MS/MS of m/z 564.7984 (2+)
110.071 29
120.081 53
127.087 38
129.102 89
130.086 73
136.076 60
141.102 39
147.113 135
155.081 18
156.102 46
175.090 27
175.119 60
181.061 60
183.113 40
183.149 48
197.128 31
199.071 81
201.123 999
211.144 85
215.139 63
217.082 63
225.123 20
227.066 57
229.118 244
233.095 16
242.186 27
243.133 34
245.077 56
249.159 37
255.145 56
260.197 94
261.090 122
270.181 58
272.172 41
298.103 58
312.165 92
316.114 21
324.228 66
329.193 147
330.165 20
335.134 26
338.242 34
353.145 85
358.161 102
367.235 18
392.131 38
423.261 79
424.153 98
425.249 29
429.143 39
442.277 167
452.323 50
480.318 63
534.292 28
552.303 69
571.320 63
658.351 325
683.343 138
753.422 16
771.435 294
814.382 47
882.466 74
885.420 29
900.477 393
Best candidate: DIELSEIGPR - very strong, 99%
PTMs: none
Share of listed intensity explained: 60%
Cleavages seen: 8 of 9
Precursor neutral mass: 1127.582 Da
Order not shown by the fragments: D1-I2
Annotation: int(GP-28) (127.087); int(GP) (155.081); y1 (175.119); int(SE-18) (199.071); a2 (201.123); int(IE-28) (215.139); int(SE) (217.082); int(IE-18) (225.123); b2 (229.118); int(IE) (243.133); y2-17 (255.145); y2 (272.172); y3-17 (312.165); y3 (329.193); a3 (330.165); b3 (358.161); y4-17 (425.249); y4 (442.277); y5 (571.320); y6 (658.351); y7-18 (753.422); y7 (771.435); y8-18 (882.466); y8 (900.477)

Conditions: The study covers Spodoptera frugiperda and Trichoplusia ni. The sample: strain: Sf21; material: cells; extract: tryptic peptides, high pH reversed-phase prefractionated; method: MaxQuant Andromeda peak list, HCD FTMS. The protease used was trypsin. These are deconvoluted peaks, so an ion of higher charge, the precursor included, can appear at its 1+ m/z.